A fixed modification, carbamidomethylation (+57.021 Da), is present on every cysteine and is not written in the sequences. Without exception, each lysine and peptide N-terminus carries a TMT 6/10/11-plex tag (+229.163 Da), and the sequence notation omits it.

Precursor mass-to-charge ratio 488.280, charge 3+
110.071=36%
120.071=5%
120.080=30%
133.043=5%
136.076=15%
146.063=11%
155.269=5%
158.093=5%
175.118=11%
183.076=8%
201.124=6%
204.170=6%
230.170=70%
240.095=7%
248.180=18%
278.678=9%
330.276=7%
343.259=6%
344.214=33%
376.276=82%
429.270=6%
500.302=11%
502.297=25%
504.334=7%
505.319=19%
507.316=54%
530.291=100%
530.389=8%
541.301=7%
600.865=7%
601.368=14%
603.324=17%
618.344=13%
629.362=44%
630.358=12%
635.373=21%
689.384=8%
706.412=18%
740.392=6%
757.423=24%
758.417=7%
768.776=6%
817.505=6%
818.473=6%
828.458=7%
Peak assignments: 376.28: y1, 507.32: y2, 635.37: y3, 706.41: y4, 344.21: b1, 530.29: b2, 629.36: b3, 757.42: b4, 828.46: b5, 618.34: y3-NH3, 689.38: y4-NH3, 740.39: b4-NH3, 502.30: a2, 601.37: a3, 230.17: intact tag
Top candidate: NWVQAQMK (very high)
PTMs: only the fixed ones
Chemical formula: C60[13C]8H109N15[15N]2O16S
Matched intensity: 63%
Cleavages seen: 7 of 7
Order not shown by the fragments: none

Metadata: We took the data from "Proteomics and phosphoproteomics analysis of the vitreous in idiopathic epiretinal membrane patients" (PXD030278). Organism(s): Homo sapiens. Experimental condition: material: vitreous humor. Proteins were digested with trypsin. Spectra were recorded on Orbitrap Exploris 480 using HCD fragmentation.